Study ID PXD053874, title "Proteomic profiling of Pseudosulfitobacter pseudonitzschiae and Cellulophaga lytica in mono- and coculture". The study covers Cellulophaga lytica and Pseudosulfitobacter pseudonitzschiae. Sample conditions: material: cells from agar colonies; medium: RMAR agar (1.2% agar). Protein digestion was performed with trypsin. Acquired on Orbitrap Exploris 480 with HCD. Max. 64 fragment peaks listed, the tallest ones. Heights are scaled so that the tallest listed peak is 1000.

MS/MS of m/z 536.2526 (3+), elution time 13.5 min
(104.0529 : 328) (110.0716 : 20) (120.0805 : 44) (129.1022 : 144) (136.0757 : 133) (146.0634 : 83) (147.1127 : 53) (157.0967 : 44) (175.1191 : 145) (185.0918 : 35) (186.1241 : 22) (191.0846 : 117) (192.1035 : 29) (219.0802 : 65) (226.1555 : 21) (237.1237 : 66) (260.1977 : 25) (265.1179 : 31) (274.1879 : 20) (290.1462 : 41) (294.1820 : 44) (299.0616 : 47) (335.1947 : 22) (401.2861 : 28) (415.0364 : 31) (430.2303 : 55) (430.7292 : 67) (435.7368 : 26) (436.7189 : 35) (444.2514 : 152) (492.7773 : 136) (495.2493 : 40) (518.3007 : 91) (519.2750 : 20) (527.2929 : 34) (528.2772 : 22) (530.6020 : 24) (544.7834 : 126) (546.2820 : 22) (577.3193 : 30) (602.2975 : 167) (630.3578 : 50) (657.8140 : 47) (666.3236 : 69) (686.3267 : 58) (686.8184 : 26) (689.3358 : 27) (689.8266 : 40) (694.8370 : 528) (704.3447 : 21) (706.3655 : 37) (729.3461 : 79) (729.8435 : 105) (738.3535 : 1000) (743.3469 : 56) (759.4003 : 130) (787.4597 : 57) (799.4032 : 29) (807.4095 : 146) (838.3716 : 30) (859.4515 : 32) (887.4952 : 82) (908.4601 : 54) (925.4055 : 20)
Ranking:
  MSGQDVERGTFSHR: 0.99
Modified residues: none; Mass error: +2.6 ppm; Intensity explained: 55%; Protein match: oxoglutarate dehydrogenase (succinyl-transferring) (Celly_1820, F0RC09); Protein's organism: Cellulophaga lytica; Neutral mass: 1605.736 Da; Order not fixed by the main ion series: G9-T10, F11-H13
Ion assignments:
(104.0529 : 328)(imm(M)) (110.0716 : 20)(imm(H)) (120.0805 : 44)(imm(F)) (129.1022 : 144)(unknown) (136.0757 : 133)(unknown) (146.0634 : 83)(unknown) (147.1127 : 53)(unknown) (157.0967 : 44)(unknown) (175.1191 : 145)(y1) (185.0918 : 35)(unknown) (186.1241 : 22)(unknown) (191.0846 : 117)(a2) (192.1035 : 29)(unknown) (219.0802 : 65)(b2) (226.1555 : 21)(unknown) (237.1237 : 66)(unknown) (260.1977 : 25)(unknown) (265.1179 : 31)(unknown) (274.1879 : 20)(unknown) (290.1462 : 41)(unknown) (294.1820 : 44)(unknown) (299.0616 : 47)(unknown) (335.1947 : 22)(unknown) (401.2861 : 28)(unknown) (415.0364 : 31)(unknown) (430.2303 : 55)(unknown) (430.7292 : 67)(y7²⁺) (435.7368 : 26)(unknown) (436.7189 : 35)(unknown) (444.2514 : 152)(unknown) (492.7773 : 136)(unknown) (495.2493 : 40)(y8²⁺) (518.3007 : 91)(unknown) (519.2750 : 20)(unknown) (527.2929 : 34)(unknown) (528.2772 : 22)(unknown) (530.6020 : 24)(unknown) (544.7834 : 126)(y9²⁺) (546.2820 : 22)(y4) (577.3193 : 30)(unknown) (602.2975 : 167)(y10²⁺) (630.3578 : 50)(unknown) (657.8140 : 47)(y11-NH3²⁺) (666.3236 : 69)(y11²⁺) (686.3267 : 58)(unknown) (686.8184 : 26)(unknown) (689.3358 : 27)(unknown) (689.8266 : 40)(unknown) (694.8370 : 528)(y12²⁺) (704.3447 : 21)(y6) (706.3655 : 37)(unknown) (729.3461 : 79)(y13-H2O²⁺) (729.8435 : 105)(y13-NH3²⁺) (738.3535 : 1000)(y13²⁺) (743.3469 : 56)(unknown) (759.4003 : 130)(unknown) (787.4597 : 57)(unknown) (799.4032 : 29)(unknown) (807.4095 : 146)(unknown) (838.3716 : 30)(unknown) (859.4515 : 32)(unknown) (887.4952 : 82)(unknown) (908.4601 : 54)(unknown) (925.4055 : 20)(unknown)
Probable second peptide in the scan: YTTEEITSK (2+), giving 147.11 -> y1, 265.12 -> b2, 335.19 -> y3, 577.32 -> y5, 706.37 -> y6, 807.41 -> y7, 908.46 -> y8